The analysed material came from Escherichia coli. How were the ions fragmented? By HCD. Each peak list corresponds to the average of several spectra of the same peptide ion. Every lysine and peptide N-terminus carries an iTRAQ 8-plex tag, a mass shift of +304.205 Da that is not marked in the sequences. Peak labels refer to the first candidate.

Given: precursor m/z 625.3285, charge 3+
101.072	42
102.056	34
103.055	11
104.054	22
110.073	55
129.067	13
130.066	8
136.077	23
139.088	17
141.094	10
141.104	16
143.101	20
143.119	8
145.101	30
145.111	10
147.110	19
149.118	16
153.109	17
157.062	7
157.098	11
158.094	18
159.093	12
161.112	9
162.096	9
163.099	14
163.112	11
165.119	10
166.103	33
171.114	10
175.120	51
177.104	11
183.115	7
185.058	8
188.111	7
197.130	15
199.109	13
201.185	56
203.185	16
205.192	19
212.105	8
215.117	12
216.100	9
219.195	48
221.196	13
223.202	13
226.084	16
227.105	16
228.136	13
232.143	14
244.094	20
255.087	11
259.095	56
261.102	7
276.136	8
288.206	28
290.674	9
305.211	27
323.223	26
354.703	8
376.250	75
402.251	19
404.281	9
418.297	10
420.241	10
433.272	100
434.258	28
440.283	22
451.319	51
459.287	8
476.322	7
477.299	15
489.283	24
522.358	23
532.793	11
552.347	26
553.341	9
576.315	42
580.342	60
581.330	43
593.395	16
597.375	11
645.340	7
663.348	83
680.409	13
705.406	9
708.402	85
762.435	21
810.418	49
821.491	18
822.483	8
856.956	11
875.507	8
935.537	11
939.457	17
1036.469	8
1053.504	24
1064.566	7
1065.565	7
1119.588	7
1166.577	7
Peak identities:
101.072,Q immonium
102.056,E immonium
158.094,y1-NH3
175.120,y1
215.117,y2-NH3
228.136,internal GLG
232.143,y2
305.211,whole tag
376.250,b1
402.251,y4
433.272,b2
489.283,y5
552.347,a3
553.341,a3 isotope
576.315,y6
580.342,b3
645.340,y7-H2O
663.348,y7
680.409,a4
708.402,b4
810.418,y8
821.491,b5
822.483,b5 isotope
935.537,b6
939.457,y9
1036.469,y10-NH3
1053.504,y10
1064.566,b7
1065.565,b7 isotope
1166.577,y11
Possible sequences: {"AGFQLNEFSSSGLGR": 0.99}
Molecular formula: C75[13C]7H128N23[15N]O26
Calculated mass: 1872.9637 Da
Explained intensity: 43%
Cleavages seen: 13 of 14
Species: Escherichia coli